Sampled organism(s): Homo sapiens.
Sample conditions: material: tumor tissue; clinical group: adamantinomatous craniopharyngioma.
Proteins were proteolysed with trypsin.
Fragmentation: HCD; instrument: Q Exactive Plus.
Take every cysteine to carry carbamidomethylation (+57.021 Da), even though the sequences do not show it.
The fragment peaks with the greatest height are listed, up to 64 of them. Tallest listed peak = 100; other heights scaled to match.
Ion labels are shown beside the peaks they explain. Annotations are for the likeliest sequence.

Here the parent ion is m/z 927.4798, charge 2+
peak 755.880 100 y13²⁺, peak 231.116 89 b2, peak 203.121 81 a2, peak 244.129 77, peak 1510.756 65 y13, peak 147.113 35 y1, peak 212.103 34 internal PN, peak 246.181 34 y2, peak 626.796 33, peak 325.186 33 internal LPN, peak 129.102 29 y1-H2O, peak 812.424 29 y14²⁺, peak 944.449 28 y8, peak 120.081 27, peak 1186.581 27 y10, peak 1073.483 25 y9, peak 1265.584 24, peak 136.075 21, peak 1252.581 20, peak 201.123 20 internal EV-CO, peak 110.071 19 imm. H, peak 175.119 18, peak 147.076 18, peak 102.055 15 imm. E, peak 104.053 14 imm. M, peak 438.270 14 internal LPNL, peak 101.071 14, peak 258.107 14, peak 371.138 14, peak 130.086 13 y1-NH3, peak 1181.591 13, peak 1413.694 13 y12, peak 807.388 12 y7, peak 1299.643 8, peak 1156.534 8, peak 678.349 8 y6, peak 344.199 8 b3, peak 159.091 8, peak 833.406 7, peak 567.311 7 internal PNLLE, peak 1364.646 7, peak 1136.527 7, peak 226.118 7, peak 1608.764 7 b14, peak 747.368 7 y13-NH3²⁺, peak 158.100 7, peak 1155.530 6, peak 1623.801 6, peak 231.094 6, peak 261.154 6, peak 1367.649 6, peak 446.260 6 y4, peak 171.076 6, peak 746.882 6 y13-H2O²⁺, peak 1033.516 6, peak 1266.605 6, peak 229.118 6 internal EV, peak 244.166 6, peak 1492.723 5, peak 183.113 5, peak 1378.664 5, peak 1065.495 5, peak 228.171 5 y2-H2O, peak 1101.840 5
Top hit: MVLPNLLEHETMAEVK (almost certain)
PTMs: none
Molecular formula: C81H136N20O25S2
Calculated mass: 1852.9427 Da
Error: +1.3 ppm
Backbone bonds with an ion: 11 of 15